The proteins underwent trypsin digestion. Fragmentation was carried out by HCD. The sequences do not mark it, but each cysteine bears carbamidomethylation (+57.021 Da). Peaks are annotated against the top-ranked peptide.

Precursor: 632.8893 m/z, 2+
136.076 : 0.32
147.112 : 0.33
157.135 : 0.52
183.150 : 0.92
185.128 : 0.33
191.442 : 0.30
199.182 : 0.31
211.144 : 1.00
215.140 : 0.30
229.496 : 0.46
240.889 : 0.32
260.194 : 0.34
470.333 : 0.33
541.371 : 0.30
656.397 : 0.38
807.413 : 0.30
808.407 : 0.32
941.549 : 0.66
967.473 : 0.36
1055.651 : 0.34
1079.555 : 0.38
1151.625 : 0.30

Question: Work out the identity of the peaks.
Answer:
  147.112 y1
  260.194 y2
  470.333 y4
  541.371 y5
  656.397 y6
  941.549 y8
  211.144 b2
  183.150 a2

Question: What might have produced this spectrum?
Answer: PLLWVDAPLIK (0.99)

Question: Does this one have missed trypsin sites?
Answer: It has none.

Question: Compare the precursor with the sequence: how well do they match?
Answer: Compared with the calculated m/z (632.8868), the error amounts to +3.9 ppm.